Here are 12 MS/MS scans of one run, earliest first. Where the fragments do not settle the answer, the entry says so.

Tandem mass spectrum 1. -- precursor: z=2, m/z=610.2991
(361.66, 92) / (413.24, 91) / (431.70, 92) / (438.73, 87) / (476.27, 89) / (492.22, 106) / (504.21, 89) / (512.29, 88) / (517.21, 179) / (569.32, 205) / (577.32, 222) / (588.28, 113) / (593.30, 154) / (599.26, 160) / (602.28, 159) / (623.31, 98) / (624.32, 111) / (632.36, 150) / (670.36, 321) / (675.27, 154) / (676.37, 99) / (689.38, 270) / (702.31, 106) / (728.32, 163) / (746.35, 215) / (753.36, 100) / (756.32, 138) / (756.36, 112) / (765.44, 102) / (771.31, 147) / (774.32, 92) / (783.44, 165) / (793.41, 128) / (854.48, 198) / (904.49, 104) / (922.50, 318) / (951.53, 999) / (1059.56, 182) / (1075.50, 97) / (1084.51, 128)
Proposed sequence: TYEHGSVIEGK
ID confidence: very likely
Fragment matches: y6+ (632.36) | b6+ (675.27) | y7+ (689.38) | b7-H2O+ (756.32)

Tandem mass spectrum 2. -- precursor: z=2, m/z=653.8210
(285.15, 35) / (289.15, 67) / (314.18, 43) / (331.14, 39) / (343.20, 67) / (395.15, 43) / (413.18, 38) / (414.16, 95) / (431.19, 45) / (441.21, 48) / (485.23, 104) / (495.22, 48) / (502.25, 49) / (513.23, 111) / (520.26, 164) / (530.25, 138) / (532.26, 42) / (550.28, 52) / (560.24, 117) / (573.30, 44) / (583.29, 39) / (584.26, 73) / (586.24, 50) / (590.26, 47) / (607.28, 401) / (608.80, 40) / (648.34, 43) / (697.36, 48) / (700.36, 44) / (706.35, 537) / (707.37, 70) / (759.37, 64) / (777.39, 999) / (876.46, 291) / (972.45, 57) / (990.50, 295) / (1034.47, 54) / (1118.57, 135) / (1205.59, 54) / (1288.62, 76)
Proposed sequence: TSGANVAVSC(cam)NVK
ID confidence: near certain
Fragment matches: int ANV (285.15) | y3-NH3+ (343.20) | b5-H2O+ (413.18) | b5-NH3+ (414.16) | b5+ (431.19) | b6-NH3+ (513.23) | y4+ (520.26) | b6+ (530.25) | b7-H2O+ (583.29) | b7-NH3+ (584.26) | y5-NH3+ (590.26) | y5+ (607.28) | b8+ (700.36) | y6+ (706.35) | y7-H2O+ (759.37) | y7+ (777.39) | y8+ (876.46) | y9+ (990.50) | y11+ (1118.57) | y12+ (1205.59)

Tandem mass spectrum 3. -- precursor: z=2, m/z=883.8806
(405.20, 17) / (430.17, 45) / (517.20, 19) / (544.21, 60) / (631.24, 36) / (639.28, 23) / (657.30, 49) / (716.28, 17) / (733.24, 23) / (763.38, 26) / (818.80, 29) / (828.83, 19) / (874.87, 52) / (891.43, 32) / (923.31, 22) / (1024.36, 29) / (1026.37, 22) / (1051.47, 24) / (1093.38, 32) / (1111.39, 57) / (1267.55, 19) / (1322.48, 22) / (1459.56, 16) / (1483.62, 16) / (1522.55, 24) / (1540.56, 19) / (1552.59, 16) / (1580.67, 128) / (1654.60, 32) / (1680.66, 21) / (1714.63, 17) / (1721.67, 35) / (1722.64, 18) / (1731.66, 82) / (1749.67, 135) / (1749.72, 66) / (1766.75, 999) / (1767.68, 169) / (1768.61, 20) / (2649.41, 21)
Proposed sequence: WPSESEC(cam)GAGSTLEEK
ID confidence: very likely
Fragment matches: y3+ (405.20) | b6+ (716.28) | y7+ (763.38) | precursor-H2O++ (874.87) | y9+ (891.43) | y10+ (1051.47) | y12+ (1267.55) | y14+ (1483.62) | y15+ (1580.67) | precursor+ (1766.75)

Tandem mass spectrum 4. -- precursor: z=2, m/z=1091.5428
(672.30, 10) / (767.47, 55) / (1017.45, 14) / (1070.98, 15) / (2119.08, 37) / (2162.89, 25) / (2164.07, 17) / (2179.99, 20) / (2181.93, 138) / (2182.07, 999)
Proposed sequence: LVAQNKLPWDGPDDM(ox)PLEK
ID confidence: toss-up
Fragment matches: b7+ (767.47) | y9+ (1017.45) | precursor+ (2182.07)

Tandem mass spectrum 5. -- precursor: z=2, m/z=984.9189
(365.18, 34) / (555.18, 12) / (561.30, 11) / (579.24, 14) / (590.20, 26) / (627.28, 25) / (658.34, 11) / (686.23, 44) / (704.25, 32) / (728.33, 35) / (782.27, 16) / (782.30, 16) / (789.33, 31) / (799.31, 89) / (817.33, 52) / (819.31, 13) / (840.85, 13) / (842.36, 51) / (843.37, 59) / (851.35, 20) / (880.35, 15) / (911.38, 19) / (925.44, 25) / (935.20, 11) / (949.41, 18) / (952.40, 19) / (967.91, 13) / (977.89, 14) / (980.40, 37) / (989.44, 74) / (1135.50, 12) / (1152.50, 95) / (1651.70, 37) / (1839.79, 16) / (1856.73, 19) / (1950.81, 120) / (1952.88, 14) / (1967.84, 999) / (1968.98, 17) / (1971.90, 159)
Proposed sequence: GSGDTGDNIYFNTDFAM(ox)K
ID confidence: very likely
Fragment matches: y3+ (365.18) | b7+ (590.20) | y5+ (627.28) | b8+ (704.25) | y6+ (728.33) | a9+ (789.33) | b9+ (817.33) | y7+ (842.36) | y8-CH4SO+ (925.44) | a10+ (952.40) | b10+ (980.40) | y8+ (989.44) | y9+ (1152.50)

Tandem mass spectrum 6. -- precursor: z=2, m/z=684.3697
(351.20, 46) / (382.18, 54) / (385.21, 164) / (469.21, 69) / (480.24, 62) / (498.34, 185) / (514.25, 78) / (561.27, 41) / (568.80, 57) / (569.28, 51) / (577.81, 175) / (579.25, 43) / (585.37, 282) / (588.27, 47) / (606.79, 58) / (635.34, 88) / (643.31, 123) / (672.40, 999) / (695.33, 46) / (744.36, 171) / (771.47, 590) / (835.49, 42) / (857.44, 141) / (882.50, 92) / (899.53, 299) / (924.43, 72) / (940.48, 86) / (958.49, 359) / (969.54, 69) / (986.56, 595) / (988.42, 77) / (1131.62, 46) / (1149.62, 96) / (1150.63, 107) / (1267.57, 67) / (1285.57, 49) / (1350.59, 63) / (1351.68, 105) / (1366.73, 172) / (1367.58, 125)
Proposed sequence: AFYSQVSSPLLR
ID confidence: near certain
Fragment matches: b3+ (382.18) | int SSPL (385.21) | b4+ (469.21) | y4+ (498.34) | b5-H2O+ (579.25) | y5+ (585.37) | y6+ (672.40) | y7+ (771.47) | y8-NH3+ (882.50) | y8+ (899.53) | y9-NH3+ (969.54) | y9+ (986.56) | y10-H2O+ (1131.62) | y10+ (1149.62) | y10+ M+1 (1150.63)

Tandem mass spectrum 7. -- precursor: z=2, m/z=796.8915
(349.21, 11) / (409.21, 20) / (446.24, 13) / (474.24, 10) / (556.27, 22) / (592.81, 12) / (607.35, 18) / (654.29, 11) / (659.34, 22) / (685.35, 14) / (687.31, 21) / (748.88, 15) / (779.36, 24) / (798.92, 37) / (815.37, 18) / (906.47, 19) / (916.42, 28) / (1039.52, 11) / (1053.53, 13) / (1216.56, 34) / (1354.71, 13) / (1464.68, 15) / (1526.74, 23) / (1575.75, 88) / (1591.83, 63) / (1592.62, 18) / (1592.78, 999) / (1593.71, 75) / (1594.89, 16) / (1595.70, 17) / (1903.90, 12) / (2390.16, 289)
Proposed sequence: KTFNSVTQMFFDK
ID confidence: very likely
Fragment matches: y3+ (409.21) | b4-NH3+ (474.24) | y4+ (556.27) | y5+ (687.31) | y6+ (815.37) | b8+ (906.47) | y7+ (916.42) | y10+ (1216.56) | y12+ (1464.68) | precursor+ (1592.78)

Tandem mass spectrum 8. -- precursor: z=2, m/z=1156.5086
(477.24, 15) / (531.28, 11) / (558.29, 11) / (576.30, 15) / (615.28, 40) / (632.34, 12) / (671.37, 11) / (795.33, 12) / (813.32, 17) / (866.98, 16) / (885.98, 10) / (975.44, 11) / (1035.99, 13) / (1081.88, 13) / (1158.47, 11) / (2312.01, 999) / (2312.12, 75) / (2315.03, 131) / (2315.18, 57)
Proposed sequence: ISEFLVSDSDMNMLDHSSER
ID confidence: toss-up
Fragment matches: b4+ (477.24) | y5+ (615.28) | b6-H2O+ (671.37) | precursor+ (2312.01)

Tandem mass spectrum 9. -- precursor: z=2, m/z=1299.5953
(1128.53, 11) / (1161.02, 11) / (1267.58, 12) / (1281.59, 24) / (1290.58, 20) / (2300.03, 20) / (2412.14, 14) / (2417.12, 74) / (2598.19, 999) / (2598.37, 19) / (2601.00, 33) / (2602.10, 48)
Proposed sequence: GEYKPSGQADQASTQSLFTASYVY
ID confidence: toss-up
Fragment matches: precursor-H2O++ (1290.58) | b22-H2O+ (2300.03) | y22+ (2412.14) | b23+ (2417.12) | precursor+ (2598.19)

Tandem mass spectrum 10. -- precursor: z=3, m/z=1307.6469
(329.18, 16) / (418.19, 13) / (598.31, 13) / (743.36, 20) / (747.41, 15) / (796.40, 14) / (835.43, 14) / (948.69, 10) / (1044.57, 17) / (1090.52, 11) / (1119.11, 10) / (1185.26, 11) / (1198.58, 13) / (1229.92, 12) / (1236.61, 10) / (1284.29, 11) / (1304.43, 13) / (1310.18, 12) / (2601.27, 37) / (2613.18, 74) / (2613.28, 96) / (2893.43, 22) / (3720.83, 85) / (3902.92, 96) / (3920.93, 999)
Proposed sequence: TVQQGQTATIEC(cam)NIDVGILSNYLAWYQQKPGEAPK
ID confidence: toss-up
Fragment matches: b3+ (329.18) | y6+ (598.31) | b7+ (743.36) | precursor+ (3920.93)

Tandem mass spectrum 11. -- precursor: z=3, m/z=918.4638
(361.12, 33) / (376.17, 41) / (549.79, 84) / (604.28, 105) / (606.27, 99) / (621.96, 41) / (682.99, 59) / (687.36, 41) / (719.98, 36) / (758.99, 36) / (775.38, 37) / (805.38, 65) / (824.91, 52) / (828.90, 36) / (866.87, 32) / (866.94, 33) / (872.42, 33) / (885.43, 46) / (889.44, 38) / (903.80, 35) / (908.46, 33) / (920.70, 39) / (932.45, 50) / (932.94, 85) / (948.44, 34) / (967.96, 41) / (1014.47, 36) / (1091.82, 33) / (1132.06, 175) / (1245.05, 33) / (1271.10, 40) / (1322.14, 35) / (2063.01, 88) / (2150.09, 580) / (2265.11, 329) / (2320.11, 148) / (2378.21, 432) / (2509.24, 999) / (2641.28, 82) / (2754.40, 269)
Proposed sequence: IMMLDPAFMEHPLSLELEVTSPPR
ID confidence: toss-up
Fragment matches: b3+ (376.17) | b5+ (604.28) | y19+ (2150.09) | y20+ (2265.11) | y21+ (2378.21) | y22+ (2509.24)

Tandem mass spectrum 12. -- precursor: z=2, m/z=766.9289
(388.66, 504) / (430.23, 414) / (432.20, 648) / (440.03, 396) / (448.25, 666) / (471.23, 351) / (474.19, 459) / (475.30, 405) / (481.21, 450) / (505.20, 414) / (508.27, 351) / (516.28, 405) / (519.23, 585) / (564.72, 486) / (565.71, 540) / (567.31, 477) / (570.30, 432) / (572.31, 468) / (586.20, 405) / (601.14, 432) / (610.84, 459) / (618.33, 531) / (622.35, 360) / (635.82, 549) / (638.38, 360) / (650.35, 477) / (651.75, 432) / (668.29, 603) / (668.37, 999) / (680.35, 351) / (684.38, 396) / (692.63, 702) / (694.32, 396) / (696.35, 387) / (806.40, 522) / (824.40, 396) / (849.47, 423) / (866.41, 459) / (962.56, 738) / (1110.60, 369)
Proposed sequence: VVVGDTLNIQAYIK
ID confidence: very likely
Fragment matches: y11++ (618.33) | y5+ (622.35) | b7+ (684.38) | y7+ (849.47) | y8+ (962.56) | b11+ (1110.60)

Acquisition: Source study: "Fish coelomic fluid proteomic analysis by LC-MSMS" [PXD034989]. The protein sample was treated with trypsin for digestion. Measurements were performed with timsTOF Pro as the instrument.